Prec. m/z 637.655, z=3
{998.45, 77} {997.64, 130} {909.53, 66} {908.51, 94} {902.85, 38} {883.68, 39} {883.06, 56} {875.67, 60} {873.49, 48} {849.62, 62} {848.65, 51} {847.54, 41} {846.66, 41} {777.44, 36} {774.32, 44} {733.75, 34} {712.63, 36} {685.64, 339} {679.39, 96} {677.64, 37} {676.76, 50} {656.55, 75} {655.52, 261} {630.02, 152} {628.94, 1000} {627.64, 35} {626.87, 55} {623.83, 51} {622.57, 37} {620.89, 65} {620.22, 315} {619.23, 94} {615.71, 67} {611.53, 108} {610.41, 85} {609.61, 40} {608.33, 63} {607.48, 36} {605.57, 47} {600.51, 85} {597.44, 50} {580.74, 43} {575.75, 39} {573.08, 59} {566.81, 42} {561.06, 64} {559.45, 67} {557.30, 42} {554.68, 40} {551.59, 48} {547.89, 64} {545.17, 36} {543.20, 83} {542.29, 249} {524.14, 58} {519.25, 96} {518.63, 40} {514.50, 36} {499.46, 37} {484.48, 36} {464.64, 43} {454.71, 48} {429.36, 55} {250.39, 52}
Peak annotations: 608.33 y5, 679.39 y6, 908.51 y8, 454.71 y8 2+, 600.51 y10 2+, 628.94 y11 2+, 685.64 y12 2+, 542.29 b5, 655.52 b6, 875.67 b8, 620.22 y11-H2O 2+ or y11-NH3 2+, 543.20 b5 isotope, 656.55 b6 isotope, 909.53 y8 isotope
Possible identities: {"ITDVIIGYQNDAQDFAK": "99%"}
Molecular formula: C85H131N21O29
Theoretical neutral mass: 1909.9422 Da
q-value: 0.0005
Neutral mass: 1909.943 Da
Stretches of unproven order: I1-I5, N10-D11, Q13-K17

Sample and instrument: Organisms in this study: Bathymodiolus thermophilus and Bathymodiolus azoricus. Sample details: material: gill tissue. Enzymatic digestion was performed using trypsin. The fragment scans are low resolution (about ±0.5 m/z).